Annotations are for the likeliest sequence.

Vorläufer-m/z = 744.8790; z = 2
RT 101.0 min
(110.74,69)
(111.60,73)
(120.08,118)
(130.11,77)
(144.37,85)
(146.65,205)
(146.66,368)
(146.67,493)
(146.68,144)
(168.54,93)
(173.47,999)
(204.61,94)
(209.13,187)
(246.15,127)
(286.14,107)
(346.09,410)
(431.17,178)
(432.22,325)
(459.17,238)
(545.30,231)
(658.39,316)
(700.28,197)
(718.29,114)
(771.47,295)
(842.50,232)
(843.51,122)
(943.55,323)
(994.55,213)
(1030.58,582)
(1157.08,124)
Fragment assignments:
y2 +AR	246.15
y4 +GE	432.22
y5 +I	545.30
y6 +L	658.39
y7 +I	771.47
y8 +A	842.50
y9 +T	943.55
y10 +S	1030.58
b3 +C[Pyro-carbamidomethyl]MA	346.09
b4 +L	459.17
b7 +STA	718.29
b7-H2O	700.28
a4	431.17
Best hit: C[Pyro-carbamidomethyl]MALSTAILIGEAR
Estimated probability: 70%

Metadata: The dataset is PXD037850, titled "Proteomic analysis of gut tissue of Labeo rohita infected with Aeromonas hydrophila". Sampled organism(s): Labeo rohita. Experimental condition: material: intestine tissue; treatment: vehicle (PBS injection); time: 48 hours post infection. Digestion of the proteins employed trypsin. MS2 spectra: HCD, acquired on Orbitrap Fusion.